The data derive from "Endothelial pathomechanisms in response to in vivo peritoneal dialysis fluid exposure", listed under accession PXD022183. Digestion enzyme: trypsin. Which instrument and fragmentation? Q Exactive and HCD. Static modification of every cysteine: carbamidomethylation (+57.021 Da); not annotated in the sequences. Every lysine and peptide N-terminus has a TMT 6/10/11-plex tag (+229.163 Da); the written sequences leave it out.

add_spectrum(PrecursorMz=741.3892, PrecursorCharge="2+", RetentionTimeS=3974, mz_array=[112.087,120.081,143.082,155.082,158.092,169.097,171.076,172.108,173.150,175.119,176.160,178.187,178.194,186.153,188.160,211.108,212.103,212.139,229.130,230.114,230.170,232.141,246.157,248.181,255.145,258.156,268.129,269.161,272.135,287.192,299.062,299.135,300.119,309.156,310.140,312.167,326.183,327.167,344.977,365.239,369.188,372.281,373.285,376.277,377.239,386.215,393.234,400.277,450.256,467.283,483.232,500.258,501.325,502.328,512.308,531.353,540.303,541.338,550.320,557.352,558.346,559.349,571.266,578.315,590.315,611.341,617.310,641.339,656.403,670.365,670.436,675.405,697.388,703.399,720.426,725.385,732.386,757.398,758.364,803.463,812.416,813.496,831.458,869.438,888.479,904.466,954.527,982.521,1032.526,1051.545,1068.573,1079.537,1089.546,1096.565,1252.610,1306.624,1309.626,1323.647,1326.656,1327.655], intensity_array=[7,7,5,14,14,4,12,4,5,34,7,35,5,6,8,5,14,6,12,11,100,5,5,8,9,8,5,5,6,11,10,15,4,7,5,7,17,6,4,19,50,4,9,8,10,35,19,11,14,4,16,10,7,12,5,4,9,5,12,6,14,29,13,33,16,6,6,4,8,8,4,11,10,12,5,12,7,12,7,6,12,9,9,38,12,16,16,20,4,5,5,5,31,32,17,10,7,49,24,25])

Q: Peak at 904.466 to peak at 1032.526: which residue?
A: Gap 128.060: glutamine (Q), residue mass 128.059.

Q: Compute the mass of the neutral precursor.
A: It is 1480.764 Da, since (m/z − 1.00728) × 2 gives that value.

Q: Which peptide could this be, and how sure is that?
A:
1) YGQFSGLNPGGR (0.99)

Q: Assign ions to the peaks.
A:
Imm-R-17 112.087
Imm-F 120.081
y1-17 158.092
y1 175.119
internal PGG 212.103
tag ion 230.170
y2 232.141
y3-17 272.135
a1 365.239
y4-17 369.188
y4 386.215
b1 393.234
b2 450.256
y5-17 483.232
y5 500.258
a3 550.320
b3 578.315
y7 670.365
a4 697.388
b4 725.385
precursor-18^2 732.386
y8 757.398
b5 812.416
b6 869.438
y9 904.466
a7 954.527
b7 982.521
y10 1032.526
a8 1068.573
b8-17 1079.537
y11 1089.546
b8 1096.565

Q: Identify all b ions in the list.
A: b1, b2, b3, b4, b5, b6, b7 and b8.

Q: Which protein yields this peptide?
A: Serine/threonine-protein phosphatase PP1-alpha catalytic subunit (PPP1CA, P62136), residues 306 to 317.

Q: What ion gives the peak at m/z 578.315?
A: m/z 578.315 corresponds to b3, i.e. the first 3 residues (YGQ), charge 1+.